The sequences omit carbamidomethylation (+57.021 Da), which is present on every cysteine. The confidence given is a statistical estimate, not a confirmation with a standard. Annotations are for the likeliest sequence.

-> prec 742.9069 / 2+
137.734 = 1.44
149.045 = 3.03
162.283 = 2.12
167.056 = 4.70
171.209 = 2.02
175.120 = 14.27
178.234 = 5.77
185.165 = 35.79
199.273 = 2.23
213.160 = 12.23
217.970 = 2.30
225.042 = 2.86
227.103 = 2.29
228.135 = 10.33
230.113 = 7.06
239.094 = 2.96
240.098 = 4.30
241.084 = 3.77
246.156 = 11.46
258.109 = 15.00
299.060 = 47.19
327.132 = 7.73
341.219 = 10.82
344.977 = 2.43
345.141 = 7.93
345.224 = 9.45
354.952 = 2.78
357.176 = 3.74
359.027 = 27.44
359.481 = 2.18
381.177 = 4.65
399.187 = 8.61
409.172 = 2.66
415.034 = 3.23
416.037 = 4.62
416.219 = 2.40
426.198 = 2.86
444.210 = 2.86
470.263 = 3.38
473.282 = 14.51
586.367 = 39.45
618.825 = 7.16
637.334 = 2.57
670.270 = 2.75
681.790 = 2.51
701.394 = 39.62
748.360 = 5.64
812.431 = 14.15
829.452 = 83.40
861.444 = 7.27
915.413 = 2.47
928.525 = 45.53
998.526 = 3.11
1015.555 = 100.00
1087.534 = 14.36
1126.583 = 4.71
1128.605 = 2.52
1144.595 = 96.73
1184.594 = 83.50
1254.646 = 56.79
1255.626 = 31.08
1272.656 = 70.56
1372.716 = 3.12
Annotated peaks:
y1+: 175.12
y2+: 246.16
y3+: 345.22
y4+: 473.28
y5+: 586.37
y6+: 701.39
y7+: 829.45
y8+: 928.53
y9+: 1015.56
y10+: 1144.60
y11+: 1272.66
b2+: 213.16
b3+: 341.22
b4+: 470.26
y7-NH3+: 812.43
y9-NH3+: 998.53
y10-H2O+: 1126.58
y11-H2O+: 1254.65
y11-NH3+: 1255.63
a2+: 185.17
internal VQ: 228.14
internal QE-CO: 230.11
internal QE-H2O: 240.10
internal QE: 258.11
internal QES-H2O: 327.13
internal QES: 345.14
internal VQE: 357.18
internal VQES: 444.21
Assignment: IVQESVQDLQVAR, 0.99
Modified residues: none; Precursor error: -0.1 ppm; Intensity explained: 73%; Cleavages seen: 11 of 12; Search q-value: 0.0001; From protein: RNA helicase (LOC113501367, A0A7E5WDN9); Location: 63-75; Protein's organism: Trichoplusia ni; Observed mass: 1483.799 Da; Order not fixed by the main ion series: I1-V2

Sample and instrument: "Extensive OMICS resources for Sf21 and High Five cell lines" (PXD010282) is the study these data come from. The study covers Spodoptera frugiperda and Trichoplusia ni. Protease for the digest: trypsin. The software merged each recognised isotope cluster into one peak at charge 1.